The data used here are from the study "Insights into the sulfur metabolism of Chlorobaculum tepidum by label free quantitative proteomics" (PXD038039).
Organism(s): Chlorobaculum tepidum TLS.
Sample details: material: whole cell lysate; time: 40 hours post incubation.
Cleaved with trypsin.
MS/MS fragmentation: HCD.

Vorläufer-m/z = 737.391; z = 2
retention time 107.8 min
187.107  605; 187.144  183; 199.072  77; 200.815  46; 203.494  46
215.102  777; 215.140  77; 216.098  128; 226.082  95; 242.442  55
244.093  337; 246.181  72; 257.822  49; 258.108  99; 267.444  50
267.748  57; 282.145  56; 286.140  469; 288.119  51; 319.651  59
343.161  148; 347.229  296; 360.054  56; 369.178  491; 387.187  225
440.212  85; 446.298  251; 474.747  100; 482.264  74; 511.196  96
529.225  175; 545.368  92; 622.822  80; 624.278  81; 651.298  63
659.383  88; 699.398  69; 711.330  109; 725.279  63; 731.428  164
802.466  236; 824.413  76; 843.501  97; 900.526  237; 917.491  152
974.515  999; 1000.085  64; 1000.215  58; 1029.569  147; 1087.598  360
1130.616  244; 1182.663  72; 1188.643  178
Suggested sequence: DVATLGDAGEVVTVK (prob. 99%)
Modifications: none
Cleavages seen: 11 of 14
Measured neutral mass: 1472.767 Da
Order taken from the database: D1-V2, G9-E10, V14-K15
What each peak is:
- a2+, 187.107
- int(TL-CO), 187.144
- b2+, 215.102
- int(TL), 215.140
- y2+, 246.181
- int(AGE), 258.108
- b3+, 286.140
- y3+, 347.229
- b4-H2O+, 369.178
- b4+, 387.187
- y4+, 446.298
- b5-H2O+, 482.264
- y5+, 545.368
- y7+, 731.428
- y8+, 802.466
- y9+, 917.491
- y10+, 974.515
- y11+, 1087.598
- y12+, 1188.643
Probable second peptide in the scan: NEVTEGAISNVLAR (2+, m/z 736.89): b2+ 244.093, b3+ 343.161, y6+ 659.383, y8+ 843.501, y9+ 900.526, y10+ 1029.569, y11+ 1130.616